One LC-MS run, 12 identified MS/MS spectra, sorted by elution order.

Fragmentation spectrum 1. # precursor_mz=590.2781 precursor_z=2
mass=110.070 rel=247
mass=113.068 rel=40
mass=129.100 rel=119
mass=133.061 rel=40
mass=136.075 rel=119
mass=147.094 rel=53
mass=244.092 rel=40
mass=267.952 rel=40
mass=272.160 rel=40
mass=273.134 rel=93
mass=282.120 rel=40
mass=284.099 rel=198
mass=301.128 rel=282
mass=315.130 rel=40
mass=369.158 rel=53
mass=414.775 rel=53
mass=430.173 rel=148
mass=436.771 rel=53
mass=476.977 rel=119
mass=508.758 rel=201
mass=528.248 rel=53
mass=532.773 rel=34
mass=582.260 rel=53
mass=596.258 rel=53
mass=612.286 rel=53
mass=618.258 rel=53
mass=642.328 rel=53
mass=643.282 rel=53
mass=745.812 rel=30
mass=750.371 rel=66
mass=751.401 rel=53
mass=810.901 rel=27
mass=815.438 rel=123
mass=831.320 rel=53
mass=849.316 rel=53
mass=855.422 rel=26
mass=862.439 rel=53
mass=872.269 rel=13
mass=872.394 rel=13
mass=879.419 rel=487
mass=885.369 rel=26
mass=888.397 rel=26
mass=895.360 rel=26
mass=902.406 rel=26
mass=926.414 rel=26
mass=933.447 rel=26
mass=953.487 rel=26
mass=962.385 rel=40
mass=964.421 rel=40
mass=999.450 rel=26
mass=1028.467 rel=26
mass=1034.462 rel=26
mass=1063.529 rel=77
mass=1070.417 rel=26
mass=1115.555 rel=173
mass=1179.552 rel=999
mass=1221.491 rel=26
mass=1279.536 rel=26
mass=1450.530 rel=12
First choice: YHEAM[Oxidation]NSLAK, good
Modifications: oxidation on M5; Calculated mass: 1178.5390 Da; Matched intensity: 35%; Source protein: MLP-like protein 328 (E5676_scaffold157G00220, A0A5D3C7D7); Species: Cucumis melo; Observed mass: 1178.542 Da; Residues whose order the peaks leave open: Y1-H2, A4-S7, A9-K10
Interpreted peaks: [(750.37, "y7"), (879.42, "y8"), (301.13, "b2"), (430.17, "b3"), (849.32, "b7"), (962.39, "b8"), (129.10, "y1-H2O"), (999.45, "y9-NH3"), (831.32, "b7-H2O"), (273.13, "a2"), (272.16, "int(SLA)"), (110.07, "imm(H)"), (136.08, "imm(Y)")]

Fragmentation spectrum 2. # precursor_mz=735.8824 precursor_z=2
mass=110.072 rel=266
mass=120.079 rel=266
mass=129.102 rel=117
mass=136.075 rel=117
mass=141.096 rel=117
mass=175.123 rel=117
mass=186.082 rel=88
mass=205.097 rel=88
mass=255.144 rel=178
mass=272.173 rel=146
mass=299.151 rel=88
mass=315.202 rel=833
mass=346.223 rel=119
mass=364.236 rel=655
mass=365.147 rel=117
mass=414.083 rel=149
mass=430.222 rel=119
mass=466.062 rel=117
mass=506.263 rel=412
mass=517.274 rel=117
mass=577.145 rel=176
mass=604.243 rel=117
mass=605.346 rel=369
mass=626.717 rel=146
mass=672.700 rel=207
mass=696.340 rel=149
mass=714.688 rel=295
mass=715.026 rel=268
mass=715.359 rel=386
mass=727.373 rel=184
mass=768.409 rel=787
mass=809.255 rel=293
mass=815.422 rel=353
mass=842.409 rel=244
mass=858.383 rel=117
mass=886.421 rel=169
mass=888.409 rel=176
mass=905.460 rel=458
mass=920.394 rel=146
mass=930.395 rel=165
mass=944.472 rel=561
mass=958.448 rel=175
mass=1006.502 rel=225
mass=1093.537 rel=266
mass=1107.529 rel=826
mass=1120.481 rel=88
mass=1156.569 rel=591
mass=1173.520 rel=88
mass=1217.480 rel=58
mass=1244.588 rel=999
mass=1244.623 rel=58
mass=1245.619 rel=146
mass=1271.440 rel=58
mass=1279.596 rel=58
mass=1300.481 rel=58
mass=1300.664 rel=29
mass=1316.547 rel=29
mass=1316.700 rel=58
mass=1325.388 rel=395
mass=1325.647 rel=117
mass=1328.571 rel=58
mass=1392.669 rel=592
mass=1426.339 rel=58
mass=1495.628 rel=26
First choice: LLHYEGQISDPAK, firm
Modifications: none; Calculated mass: 1469.7514 Da; Matched intensity: 38%; Observed mass: 1469.750 Da; Residues whose order the peaks leave open: G6-S9, P11-K13
Interpreted peaks: [(315.20, "y3"), (430.22, "y4"), (815.42, "y8"), (944.47, "y9"), (1107.53, "y10"), (1244.59, "y11"), (364.24, "b3"), (1156.57, "b10"), (129.10, "y1-H2O"), (346.22, "b3-H2O"), (727.37, "precursor-NH3²⁺"), (110.07, "imm(H)"), (136.08, "imm(Y)")]

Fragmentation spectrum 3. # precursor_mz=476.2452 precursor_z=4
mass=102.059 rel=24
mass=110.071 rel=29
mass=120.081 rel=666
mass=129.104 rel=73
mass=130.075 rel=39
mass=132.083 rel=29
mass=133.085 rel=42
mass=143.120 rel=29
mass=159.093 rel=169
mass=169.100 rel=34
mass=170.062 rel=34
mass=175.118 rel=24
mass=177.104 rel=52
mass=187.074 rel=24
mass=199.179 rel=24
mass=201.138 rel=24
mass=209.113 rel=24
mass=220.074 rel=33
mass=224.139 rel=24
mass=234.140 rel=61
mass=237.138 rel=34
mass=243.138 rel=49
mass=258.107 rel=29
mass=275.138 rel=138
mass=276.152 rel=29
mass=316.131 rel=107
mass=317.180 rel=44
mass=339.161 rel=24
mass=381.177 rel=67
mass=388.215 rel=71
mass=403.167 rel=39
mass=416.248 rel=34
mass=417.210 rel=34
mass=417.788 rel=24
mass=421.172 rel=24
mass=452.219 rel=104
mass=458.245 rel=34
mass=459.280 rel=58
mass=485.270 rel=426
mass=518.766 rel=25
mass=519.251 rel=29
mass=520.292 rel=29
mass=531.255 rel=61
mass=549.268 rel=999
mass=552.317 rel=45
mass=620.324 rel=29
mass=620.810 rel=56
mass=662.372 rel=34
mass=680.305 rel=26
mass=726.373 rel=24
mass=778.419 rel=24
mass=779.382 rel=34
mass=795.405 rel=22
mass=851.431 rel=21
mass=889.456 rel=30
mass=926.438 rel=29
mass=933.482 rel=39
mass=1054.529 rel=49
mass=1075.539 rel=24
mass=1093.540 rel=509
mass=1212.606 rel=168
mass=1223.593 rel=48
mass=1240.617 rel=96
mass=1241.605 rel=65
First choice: WKVHVQEEGFIPAM[Oxidation]SK, good
Modifications: oxidation on M14; Calculated mass: 1900.9506 Da; Matched intensity: 74%; Source protein: Protein SIEVE ELEMENT OCCLUSION B (E6C27_scaffold501G001880, A0A5A7V141); Species: Cucumis melo; Observed mass: 1900.952 Da; Residues whose order the peaks leave open: W1-E8, S15-K16
Interpreted peaks: [(234.14, "y2"), (381.18, "y3"), (452.22, "y4"), (549.27, "y5"), (275.14, "y5²⁺"), (518.77, "b8²⁺"), (1093.54, "b9"), (1240.62, "b10"), (620.81, "b10²⁺"), (388.22, "y4-CH4SO"), (485.27, "y5-CH4SO"), (531.26, "y5-H2O"), (243.14, "y5-CH4SO²⁺"), (317.18, "b5-NH3²⁺"), (889.46, "b7-H2O"), (1075.54, "b9-H2O"), (1223.59, "b10-NH3"), (1212.61, "a10"), (258.11, "int(QE)"), (316.13, "int(PAM[Oxidation])"), (110.07, "imm(H)"), (120.08, "imm(F)"), (159.09, "imm(W)")]

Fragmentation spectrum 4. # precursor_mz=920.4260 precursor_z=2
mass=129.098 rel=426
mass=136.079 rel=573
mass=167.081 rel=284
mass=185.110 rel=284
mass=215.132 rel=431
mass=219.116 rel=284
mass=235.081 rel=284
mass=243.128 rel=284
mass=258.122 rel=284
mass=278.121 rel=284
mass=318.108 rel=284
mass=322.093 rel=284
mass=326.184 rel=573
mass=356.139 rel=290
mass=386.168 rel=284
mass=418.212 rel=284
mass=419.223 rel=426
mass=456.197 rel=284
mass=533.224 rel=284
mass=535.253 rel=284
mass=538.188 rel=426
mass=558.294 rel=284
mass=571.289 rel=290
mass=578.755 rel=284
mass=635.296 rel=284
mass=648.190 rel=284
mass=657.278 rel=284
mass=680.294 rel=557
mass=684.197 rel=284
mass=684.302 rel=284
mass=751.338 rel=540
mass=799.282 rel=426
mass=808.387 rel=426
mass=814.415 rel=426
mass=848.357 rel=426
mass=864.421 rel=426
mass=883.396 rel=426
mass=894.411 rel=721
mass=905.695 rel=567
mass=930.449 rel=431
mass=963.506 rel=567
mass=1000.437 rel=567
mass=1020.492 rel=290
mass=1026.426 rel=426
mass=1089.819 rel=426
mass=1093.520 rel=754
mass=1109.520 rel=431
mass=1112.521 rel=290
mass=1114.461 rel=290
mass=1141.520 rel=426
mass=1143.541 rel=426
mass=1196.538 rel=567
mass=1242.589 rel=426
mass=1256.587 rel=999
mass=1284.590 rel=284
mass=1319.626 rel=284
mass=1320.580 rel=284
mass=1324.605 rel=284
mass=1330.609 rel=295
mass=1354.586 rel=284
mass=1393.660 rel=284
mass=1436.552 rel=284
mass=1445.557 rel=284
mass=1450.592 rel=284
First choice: AFVEHYYHLFDNER, good
Modifications: none; Calculated mass: 1838.8376 Da; Matched intensity: 18%; Source protein: Nuclear transport factor 2 (E5676_scaffold248G005990, A0A5D3BKX8); Species: Cucumis melo; Observed mass: 1838.837 Da; Residues whose order the peaks leave open: A1-F2, V3-E4, H8-L9, N12-R14
Interpreted peaks: [(418.21, "y3"), (533.22, "y4"), (680.29, "y5"), (930.45, "y7"), (1093.52, "y8"), (1256.59, "y9"), (1393.66, "y10"), (219.12, "b2"), (136.08, "imm(Y)")]

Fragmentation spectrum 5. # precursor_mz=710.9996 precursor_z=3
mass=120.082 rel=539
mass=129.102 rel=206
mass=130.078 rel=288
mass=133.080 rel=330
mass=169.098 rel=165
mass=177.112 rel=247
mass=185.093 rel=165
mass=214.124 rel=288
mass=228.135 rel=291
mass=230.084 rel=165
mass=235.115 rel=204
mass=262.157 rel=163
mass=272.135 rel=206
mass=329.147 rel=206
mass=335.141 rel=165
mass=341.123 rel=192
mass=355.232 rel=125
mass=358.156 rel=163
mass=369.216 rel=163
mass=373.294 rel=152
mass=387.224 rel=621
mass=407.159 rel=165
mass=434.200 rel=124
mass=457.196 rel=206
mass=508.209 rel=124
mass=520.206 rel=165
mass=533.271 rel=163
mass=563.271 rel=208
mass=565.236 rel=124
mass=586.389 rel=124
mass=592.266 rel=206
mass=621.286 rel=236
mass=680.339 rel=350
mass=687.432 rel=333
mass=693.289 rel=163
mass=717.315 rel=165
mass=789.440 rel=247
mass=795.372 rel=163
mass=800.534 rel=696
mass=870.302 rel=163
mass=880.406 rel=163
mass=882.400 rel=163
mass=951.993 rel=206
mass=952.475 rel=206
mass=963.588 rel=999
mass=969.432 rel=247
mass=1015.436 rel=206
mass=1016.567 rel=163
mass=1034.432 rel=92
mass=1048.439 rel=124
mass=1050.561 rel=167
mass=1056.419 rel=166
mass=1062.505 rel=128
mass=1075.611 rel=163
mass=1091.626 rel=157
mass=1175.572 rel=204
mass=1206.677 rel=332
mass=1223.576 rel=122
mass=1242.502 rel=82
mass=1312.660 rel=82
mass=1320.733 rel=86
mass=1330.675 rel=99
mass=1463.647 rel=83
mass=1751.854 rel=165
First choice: GILGYTEDDVVSSDFVGDSR, good
Modifications: none; Calculated mass: 2129.9753 Da; Matched intensity: 13%; Source protein: glyceraldehyde-3-phosphate dehydrogenase (phosphorylating) (E5676_scaffold248G004490, A0A5A7UH82); Species: Cucumis melo; Observed mass: 2129.977 Da; Residues whose order the peaks leave open: G1-V11, G17-R20
Interpreted peaks: [(434.20, "y4"), (533.27, "y5"), (680.34, "y6"), (795.37, "y7"), (882.40, "y8"), (969.43, "y9"), (120.08, "imm(F)")]

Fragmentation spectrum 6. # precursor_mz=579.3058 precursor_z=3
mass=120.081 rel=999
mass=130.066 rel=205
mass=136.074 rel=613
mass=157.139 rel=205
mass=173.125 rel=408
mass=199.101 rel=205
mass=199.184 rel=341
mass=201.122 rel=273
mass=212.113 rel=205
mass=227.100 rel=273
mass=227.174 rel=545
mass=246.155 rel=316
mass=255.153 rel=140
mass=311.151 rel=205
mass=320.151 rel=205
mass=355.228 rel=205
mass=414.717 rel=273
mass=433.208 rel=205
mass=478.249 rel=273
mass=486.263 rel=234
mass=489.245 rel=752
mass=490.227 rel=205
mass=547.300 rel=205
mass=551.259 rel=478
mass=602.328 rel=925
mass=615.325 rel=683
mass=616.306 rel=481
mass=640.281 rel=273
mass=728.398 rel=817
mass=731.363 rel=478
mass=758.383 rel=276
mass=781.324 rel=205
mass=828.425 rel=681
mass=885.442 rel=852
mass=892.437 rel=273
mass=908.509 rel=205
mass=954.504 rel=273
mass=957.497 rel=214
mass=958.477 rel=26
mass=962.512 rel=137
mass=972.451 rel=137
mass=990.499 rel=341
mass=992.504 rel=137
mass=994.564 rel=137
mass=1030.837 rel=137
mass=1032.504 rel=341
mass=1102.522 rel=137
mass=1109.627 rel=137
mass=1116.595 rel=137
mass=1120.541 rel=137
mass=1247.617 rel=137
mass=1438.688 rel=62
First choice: ILVYGASFGPELQDAR, firm
Modifications: none; Calculated mass: 1734.8941 Da; Matched intensity: 47%; Source protein: Glutathione reductase (E5676_scaffold434G002600, A0A5A7U178); Species: Cucumis melo; Observed mass: 1734.896 Da; Residues whose order the peaks leave open: V3-Y4, G5-S7, Q13-D14, A15-R16
Interpreted peaks: [(246.16, "y2"), (489.25, "y4"), (602.33, "y5"), (731.36, "y6"), (828.43, "y7"), (414.72, "y7²⁺"), (885.44, "y8"), (1032.50, "y9"), (1247.62, "y12"), (227.17, "b2"), (1102.52, "y10-NH3"), (551.26, "y10-H2O²⁺"), (199.18, "a2"), (120.08, "imm(F)"), (136.07, "imm(Y)")]

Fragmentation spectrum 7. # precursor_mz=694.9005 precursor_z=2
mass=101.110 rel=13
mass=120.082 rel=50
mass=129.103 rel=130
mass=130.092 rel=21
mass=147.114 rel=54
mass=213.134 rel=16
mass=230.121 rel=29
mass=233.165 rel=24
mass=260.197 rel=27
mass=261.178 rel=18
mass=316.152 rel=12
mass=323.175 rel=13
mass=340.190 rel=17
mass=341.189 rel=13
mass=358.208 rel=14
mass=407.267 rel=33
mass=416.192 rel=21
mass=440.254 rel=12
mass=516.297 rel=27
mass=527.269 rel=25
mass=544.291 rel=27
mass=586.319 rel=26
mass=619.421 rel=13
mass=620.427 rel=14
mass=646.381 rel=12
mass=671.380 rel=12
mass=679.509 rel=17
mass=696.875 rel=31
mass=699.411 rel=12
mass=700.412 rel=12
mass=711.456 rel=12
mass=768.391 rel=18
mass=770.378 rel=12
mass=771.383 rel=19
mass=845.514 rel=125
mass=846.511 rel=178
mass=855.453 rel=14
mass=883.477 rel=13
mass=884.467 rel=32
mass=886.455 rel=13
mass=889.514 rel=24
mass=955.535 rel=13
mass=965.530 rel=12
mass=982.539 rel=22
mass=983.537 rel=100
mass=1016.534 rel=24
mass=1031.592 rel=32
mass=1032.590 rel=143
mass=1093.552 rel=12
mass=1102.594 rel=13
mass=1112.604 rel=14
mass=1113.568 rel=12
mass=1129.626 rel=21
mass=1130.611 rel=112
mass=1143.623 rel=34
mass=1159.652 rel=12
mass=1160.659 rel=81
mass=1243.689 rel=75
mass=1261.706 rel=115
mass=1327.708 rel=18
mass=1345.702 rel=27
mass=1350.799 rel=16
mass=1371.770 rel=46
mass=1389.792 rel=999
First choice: KTQWPELVFIK, firm
Modifications: none; Calculated mass: 1387.7864 Da; Matched intensity: 23%; Source protein: Protease inhibitor protein (E5676_scaffold434G001230, A0A5A7U228); Species: Cucumis melo; Observed mass: 1387.786 Da; Residues whose order the peaks leave open: K1-T2, P5-E6
Interpreted peaks: [(147.11, "y1"), (260.20, "y2"), (407.27, "y3"), (619.42, "y5"), (845.51, "y7"), (1031.59, "y8"), (516.30, "y8²⁺"), (1159.65, "y9"), (358.21, "b3"), (544.29, "b4"), (770.38, "b6"), (883.48, "b7"), (982.54, "b8"), (1129.63, "b9"), (129.10, "y1-H2O"), (1243.69, "y10-NH3"), (527.27, "b4-NH3"), (120.08, "imm(F)")]

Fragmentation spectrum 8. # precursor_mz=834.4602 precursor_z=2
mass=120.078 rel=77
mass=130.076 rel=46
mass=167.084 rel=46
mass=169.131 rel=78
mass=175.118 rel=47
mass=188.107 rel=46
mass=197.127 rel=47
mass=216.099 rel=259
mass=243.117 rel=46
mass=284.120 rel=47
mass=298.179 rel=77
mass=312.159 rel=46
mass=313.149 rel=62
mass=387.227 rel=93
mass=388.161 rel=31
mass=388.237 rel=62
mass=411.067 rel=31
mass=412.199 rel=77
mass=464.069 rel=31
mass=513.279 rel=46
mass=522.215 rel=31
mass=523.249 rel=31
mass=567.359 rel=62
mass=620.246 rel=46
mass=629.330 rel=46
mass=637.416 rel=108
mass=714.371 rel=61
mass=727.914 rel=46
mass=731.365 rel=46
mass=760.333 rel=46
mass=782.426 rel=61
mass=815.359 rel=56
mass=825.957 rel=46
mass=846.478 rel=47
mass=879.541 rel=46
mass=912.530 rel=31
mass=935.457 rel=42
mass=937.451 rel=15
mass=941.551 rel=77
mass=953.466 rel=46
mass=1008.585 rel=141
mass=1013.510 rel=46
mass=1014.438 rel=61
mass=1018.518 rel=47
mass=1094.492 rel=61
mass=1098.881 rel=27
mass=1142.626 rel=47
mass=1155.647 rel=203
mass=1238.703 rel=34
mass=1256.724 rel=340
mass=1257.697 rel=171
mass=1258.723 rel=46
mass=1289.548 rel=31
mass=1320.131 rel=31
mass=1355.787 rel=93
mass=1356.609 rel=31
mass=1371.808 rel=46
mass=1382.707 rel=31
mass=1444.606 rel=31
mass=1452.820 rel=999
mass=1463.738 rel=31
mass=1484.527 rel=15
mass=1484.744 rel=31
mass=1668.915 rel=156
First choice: SQPVTFEELHVLLR, firm
Modifications: none; Calculated mass: 1666.9043 Da; Matched intensity: 53%; Source protein: T4.5 (E5676_scaffold106G001120, A0A5D3CLI6); Species: Cucumis melo; Observed mass: 1666.906 Da; Residues whose order the peaks leave open: S1-Q2, E8-L9, H10-L13
Interpreted peaks: [(175.12, "y1"), (637.42, "y5"), (879.54, "y7"), (1008.59, "y8"), (1155.65, "y9"), (1256.72, "y10"), (1355.79, "y11"), (1452.82, "y12"), (216.10, "b2"), (313.15, "b3"), (1238.70, "y10-H2O"), (782.43, "y13-NH3²⁺"), (1013.51, "b9-H2O"), (825.96, "precursor-NH3²⁺"), (197.13, "int(PV)"), (298.18, "int(PVT)"), (120.08, "imm(F)")]

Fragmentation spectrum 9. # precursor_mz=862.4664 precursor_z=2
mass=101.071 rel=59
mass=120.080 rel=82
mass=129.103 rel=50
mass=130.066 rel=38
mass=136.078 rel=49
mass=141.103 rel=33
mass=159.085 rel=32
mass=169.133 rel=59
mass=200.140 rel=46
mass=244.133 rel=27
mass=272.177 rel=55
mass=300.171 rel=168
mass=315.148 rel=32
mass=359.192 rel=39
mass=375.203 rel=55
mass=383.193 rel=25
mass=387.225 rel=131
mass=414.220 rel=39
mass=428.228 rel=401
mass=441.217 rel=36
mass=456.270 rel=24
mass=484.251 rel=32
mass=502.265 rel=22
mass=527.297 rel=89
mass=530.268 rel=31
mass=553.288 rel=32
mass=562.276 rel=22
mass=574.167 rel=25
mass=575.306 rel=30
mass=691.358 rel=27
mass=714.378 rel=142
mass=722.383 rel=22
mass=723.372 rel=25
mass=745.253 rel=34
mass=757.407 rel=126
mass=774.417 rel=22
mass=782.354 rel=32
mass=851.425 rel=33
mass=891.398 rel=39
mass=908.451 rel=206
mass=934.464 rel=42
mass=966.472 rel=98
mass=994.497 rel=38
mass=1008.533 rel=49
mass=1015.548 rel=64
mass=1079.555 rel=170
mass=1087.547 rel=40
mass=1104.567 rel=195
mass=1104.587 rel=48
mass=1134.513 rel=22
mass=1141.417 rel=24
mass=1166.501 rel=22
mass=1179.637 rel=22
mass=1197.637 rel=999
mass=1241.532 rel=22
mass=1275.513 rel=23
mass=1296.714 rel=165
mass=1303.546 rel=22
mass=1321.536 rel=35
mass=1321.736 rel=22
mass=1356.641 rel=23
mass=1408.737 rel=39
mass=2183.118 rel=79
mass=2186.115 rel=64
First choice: LWQVPETLPEDVLGK, good
Modifications: none; Calculated mass: 1722.9192 Da; Matched intensity: 44%; Source protein: NAD(P)H dehydrogenase (quinone) (E5676_scaffold68G00590, A0A5A7SHW2); Species: Cucumis melo; Observed mass: 1722.918 Da; Residues whose order the peaks leave open: L1-W2, P5-L8, P9-K15
Interpreted peaks: [(757.41, "y7"), (1197.64, "y11"), (1296.71, "y12"), (300.17, "b2"), (428.23, "b3"), (527.30, "b4"), (129.10, "y1-H2O"), (1179.64, "y11-H2O"), (272.18, "a2"), (101.07, "imm(Q)")]

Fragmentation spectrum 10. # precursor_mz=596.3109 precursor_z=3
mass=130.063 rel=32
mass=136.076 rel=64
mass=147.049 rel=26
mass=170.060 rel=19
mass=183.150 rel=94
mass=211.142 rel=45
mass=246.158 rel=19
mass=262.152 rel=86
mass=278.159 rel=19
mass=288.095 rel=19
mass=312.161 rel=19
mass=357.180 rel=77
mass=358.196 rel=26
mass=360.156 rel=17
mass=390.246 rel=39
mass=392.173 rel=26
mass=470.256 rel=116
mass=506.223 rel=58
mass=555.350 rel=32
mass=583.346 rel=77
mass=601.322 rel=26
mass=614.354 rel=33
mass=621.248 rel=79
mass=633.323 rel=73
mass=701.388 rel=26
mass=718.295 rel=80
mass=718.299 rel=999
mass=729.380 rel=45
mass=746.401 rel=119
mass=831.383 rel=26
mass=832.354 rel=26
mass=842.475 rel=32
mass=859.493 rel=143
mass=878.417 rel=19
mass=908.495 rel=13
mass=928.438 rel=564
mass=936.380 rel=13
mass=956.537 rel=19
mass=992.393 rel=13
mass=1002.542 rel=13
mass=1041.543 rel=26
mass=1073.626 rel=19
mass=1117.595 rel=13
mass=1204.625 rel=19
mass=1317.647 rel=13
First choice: LDQLIYIPLPDEDSR, firm
Modifications: none; Calculated mass: 1785.9149 Da; Matched intensity: 80%; Source protein: Cell division cycle protein 48-like protein (E5676_scaffold202G00210, A0A5A7VA04); Species: Cucumis melo; Observed mass: 1785.911 Da; Residues whose order the peaks leave open: L1-Q3, E12-D13, S14-R15
Interpreted peaks: [(262.15, "y2"), (506.22, "y4"), (621.25, "y5"), (718.30, "y6"), (831.38, "y7"), (928.44, "y8"), (1317.65, "y11"), (357.18, "b3"), (470.26, "b4"), (583.35, "b5"), (746.40, "b6"), (859.49, "b7"), (956.54, "b8"), (360.16, "y3-NH3"), (729.38, "b6-NH3"), (842.48, "b7-NH3"), (555.35, "a5"), (183.15, "int(IP-CO)"), (211.14, "int(IP)"), (136.08, "imm(Y)")]

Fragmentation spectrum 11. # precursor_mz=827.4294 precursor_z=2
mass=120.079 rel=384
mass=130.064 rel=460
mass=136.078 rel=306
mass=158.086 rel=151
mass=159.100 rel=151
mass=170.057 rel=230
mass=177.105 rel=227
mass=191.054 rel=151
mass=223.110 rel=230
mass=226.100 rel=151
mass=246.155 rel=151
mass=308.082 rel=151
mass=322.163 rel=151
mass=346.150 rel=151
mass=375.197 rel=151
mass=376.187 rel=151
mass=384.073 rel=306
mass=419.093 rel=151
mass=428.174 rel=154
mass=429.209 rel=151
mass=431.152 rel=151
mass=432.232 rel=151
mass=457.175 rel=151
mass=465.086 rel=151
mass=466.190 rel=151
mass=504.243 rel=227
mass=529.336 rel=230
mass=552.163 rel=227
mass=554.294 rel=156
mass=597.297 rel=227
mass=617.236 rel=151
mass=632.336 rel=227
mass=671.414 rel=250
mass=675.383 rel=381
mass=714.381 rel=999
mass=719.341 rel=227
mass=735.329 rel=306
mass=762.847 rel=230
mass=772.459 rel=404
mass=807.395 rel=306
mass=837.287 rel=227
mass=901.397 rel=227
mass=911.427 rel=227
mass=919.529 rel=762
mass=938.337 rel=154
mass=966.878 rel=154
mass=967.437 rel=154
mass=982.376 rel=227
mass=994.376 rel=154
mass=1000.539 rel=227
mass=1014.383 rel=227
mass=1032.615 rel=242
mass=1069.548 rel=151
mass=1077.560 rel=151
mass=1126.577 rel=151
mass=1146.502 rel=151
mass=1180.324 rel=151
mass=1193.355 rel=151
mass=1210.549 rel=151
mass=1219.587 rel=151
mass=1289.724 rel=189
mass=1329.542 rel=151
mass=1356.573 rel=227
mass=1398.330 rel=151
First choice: SYNEQLFTAAAAVLR, good
Modifications: none; Calculated mass: 1652.8522 Da; Matched intensity: 23%; Source protein: RING-type E3 ubiquitin transferase (E5676_scaffold352G007670, A0A5A7UCZ1); Species: Cucumis melo; Observed mass: 1652.844 Da; Residues whose order the peaks leave open: S1-N3, E4-Q5, A11-R15
Interpreted peaks: [(529.34, "y5"), (671.41, "y7"), (772.46, "y8"), (919.53, "y9"), (1032.62, "y10"), (1289.72, "y12"), (735.33, "b6"), (223.11, "a2"), (120.08, "imm(F)"), (136.08, "imm(Y)")]

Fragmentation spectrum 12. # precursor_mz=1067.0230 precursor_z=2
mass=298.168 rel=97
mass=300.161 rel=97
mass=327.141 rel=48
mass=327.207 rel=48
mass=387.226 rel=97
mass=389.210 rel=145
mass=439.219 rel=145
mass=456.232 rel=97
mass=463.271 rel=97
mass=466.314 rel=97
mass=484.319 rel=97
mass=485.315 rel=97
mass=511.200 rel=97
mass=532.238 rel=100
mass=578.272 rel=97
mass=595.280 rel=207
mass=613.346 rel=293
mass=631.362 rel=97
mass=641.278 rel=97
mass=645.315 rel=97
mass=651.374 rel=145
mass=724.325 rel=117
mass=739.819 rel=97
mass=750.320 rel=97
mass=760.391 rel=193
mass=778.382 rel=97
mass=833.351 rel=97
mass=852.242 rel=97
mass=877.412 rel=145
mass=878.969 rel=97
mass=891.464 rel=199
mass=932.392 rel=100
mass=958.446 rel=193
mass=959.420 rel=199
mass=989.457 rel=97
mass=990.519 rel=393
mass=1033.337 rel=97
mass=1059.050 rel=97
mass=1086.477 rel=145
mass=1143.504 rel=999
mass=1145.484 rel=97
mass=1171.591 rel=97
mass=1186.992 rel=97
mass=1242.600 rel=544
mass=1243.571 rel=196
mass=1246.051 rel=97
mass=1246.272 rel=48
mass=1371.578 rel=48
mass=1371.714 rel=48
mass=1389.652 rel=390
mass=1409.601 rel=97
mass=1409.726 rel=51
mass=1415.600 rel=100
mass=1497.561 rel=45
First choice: IVTGLEMFVGQAYEQYER, good
Modifications: none; Calculated mass: 2132.0248 Da; Matched intensity: 37%; Observed mass: 2132.031 Da; Residues whose order the peaks leave open: I1-L5, Q11-Y13, Q15-R18
Interpreted peaks: [(595.28, "y4"), (724.33, "y5"), (1086.48, "y8"), (1143.50, "y9"), (1389.65, "y11"), (484.32, "b5"), (613.35, "b6"), (891.46, "b8"), (990.52, "b9"), (1409.73, "b13")]

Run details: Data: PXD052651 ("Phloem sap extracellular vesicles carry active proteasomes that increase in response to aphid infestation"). Biological source: Cucumis melo var. momordica. The study characterises the proteome of extracellular vesicles isolated from melon phloem sap and asks how it changes in response to aphid infestation. Vesicle samples from aphid-infested and non-infested plants were analysed; each run holds two pooled samples, with two runs per condition. Phloem sap EVs purified, processed by automated SP3 on carboxylate magnetic beads, trypsin digested; nanoLC C18 60 min gradient on TripleTOF 6600plus, data-dependent acquisition. The sample: material: phloem sap extracellular vesicles. The proteins had been digested by trypsin. The data come from TripleTOF 5600.